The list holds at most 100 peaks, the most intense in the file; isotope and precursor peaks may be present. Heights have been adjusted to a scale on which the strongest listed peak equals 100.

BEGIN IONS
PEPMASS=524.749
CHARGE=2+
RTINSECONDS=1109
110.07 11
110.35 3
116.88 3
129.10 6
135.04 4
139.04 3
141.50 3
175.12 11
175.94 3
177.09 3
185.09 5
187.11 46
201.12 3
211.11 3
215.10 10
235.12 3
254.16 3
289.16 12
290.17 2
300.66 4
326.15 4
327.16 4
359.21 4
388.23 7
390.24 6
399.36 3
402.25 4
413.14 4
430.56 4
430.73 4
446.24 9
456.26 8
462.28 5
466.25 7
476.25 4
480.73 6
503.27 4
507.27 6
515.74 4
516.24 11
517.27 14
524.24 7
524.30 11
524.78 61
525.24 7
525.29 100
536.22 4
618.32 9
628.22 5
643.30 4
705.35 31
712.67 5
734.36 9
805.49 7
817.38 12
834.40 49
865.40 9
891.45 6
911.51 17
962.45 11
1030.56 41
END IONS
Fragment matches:
175.12 y1 +R
359.21 y3 +SP
446.24 y4 +S
517.27 y5 +A
618.32 y6 +T
705.35 y7 +S
834.40 y8 +E
215.10 b2 +DV
254.16 y2-H2O
300.66 y6-H2O(2+)
187.11 a2
515.74 prec-H2O(2+)
516.24 prec-NH3(2+)
185.09 internal SP
Rank 1: DVESTASSPR
Estimated confidence: very strong
Mods: none | Calculated monoisotopic mass: 1047.4833 Da | Explained intensity: 31% | Cleavages seen: 7 of 9 | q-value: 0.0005 | From protein: GON-4-like protein (GON4L, Q3T8J9) | Protein's organism: Homo sapiens | Neutral mass: 1047.483 Da | Order taken from the database: D1-V2, S8-P9

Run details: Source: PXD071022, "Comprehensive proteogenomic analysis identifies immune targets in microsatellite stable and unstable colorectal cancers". Source organism: Homo sapiens. Sample conditions: material: primary tumor tissue (colon); clinical group: colorectal adenocarcinoma; extract: HLA class I peptides (W6/32 immunoprecipitation). Peptides analyzed as is, no protease digest. For these measurements the instrument was Orbitrap Ascend.